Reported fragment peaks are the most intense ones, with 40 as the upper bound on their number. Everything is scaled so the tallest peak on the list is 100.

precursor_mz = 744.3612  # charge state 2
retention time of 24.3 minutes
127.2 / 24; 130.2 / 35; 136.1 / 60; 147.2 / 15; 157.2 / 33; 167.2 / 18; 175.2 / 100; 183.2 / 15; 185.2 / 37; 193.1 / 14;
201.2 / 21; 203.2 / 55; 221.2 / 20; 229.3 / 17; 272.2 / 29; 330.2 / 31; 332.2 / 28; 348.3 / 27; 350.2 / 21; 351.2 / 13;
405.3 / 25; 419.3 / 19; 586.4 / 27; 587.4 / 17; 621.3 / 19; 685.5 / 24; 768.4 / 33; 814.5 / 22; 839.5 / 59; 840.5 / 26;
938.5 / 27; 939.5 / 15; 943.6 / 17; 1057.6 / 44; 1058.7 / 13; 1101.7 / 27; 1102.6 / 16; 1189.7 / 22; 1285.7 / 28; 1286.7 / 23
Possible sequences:
  AMEVNEEVSNIPR (confidence 99%)
PTMs: none
Chemical formula: C61H102N18O23S
Calculated monoisotopic mass: 1486.7086 Da
Matched intensity: 43%
Bond coverage: 8 of 12
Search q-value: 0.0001
Protein's organism: Apis mellifera
Residues whose order the peaks leave open: A1-M2, S9-I11, P12-R13
Peak labels:
- 157.2: y1-H2O
- 175.2: y1 or a2
- 185.2: b2-H2O
- 203.2: b2
- 272.2: y2
- 332.2: b3
- 586.4: y5
- 685.5: y6
- 814.5: y7
- 943.6: y8
- 1057.6: y9
- 1058.7: y9 iso1
- 1285.7: y11
- 1286.7: y11 iso1

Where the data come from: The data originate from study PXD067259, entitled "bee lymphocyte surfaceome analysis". Source species: Apis mellifera. Digestion: trypsin. The fragmentation method was HCD, and the measurements were made on Orbitrap Exploris 240. Fragment tolerance: 0.5 m/z.